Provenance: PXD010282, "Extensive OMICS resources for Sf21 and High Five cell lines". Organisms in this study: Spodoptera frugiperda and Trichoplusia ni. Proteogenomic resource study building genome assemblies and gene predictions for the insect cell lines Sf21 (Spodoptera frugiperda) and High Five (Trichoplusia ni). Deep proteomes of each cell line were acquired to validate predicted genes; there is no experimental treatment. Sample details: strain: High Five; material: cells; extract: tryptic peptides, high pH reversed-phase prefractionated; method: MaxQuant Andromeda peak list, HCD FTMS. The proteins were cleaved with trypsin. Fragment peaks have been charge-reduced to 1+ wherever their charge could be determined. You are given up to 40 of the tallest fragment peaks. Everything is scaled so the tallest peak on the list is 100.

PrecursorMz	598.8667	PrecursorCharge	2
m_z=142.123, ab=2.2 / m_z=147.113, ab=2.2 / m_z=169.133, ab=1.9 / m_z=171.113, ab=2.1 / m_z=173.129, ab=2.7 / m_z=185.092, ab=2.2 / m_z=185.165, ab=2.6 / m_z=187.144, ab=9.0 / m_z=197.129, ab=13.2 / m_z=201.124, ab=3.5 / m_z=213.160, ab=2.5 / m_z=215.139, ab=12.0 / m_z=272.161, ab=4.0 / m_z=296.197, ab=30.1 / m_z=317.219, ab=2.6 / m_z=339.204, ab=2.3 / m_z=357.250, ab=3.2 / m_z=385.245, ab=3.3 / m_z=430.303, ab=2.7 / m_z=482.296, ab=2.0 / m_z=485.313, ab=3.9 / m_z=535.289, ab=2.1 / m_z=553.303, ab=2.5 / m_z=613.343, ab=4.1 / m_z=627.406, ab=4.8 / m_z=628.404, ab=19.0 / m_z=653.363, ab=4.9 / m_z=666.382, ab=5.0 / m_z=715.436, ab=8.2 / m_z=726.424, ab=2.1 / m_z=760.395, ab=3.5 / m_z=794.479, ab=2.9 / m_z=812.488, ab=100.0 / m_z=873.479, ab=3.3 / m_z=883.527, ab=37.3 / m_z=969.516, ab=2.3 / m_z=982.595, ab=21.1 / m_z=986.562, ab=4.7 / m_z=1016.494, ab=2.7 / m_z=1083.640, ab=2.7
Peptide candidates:
* LTVAPSPTLGIK	confident
Molecular formula: C55H97N13O16; Share of listed intensity explained: 85%; Cleavages seen: 10 of 11; Neutral mass: 1195.719 Da
Peak annotations: 812.488 is y8; 883.527 is y9; 296.197 is b3-18; 982.595 is y10; 628.404 is y6; 197.129 is b2-18; 215.139 is b2; 187.144 is a2; 715.436 is y7; 666.382 is b7; 272.161 is TVA internal; 201.124 is TV internal; 385.245 is b4; 357.250 is a4; 794.479 is y8-18; 430.303 is y4; 173.129 is TV-28 internal; 1083.640 is y11; 317.219 is y3; 553.303 is PSPTLG internal; 147.113 is y1; 185.092 is PS internal; 171.113 is VA internal; 482.296 is b5